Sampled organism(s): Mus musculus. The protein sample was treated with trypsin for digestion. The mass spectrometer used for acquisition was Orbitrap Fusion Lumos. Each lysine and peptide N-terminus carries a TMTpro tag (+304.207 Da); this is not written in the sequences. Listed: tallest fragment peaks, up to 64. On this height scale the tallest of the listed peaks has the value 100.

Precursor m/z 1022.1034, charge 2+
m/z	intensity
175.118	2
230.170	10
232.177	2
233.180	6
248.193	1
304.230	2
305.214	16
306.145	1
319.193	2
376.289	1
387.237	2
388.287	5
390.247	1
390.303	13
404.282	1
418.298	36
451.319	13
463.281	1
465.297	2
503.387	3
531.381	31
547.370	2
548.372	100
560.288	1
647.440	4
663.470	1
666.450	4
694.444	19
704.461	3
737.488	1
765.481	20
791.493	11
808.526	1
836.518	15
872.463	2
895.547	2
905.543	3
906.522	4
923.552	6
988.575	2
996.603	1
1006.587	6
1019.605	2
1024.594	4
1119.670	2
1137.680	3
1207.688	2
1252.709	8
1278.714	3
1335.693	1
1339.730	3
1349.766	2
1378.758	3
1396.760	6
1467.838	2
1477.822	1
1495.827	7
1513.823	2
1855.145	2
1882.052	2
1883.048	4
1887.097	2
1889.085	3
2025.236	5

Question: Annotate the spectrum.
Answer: 305.214 cleaved tag | 306.145 internal YAA | 390.303 a1+ | 418.298 b1+ | 451.319 y1+ | 503.387 a2+ | 531.381 b2+ | 548.372 y2+ | 647.440 y3+ | 666.450 a3+ | 694.444 b3+ | 704.461 y4+ | 737.488 a4+ | 765.481 b4+ | 791.493 y5+ | 808.526 a5+ | 836.518 b5+ | 905.543 b6-H2O+ | 906.522 y6+ | 923.552 b6+ | 996.603 a7+ | 1006.587 b7-H2O+ | 1019.605 y7+ | 1024.594 b7+ | 1119.670 b8-H2O+ | 1137.680 b8+ | 1207.688 y9+ | 1252.709 b9+ | 1278.714 y10+ | 1339.730 b10+ | 1349.766 y11+ | 1378.758 b11-H2O+ | 1396.760 b11+ | 1467.838 a12+ | 1477.822 b12-H2O+ | 1495.827 b12+

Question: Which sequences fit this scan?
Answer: LIYAASTLDSGVPK, probability 0.99

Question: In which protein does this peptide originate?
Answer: Immunoglobulin kappa chain variable 9-124 (Igkv9-124, A0A0G2JDR3), residues 69 to 82.

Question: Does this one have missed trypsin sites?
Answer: No, none.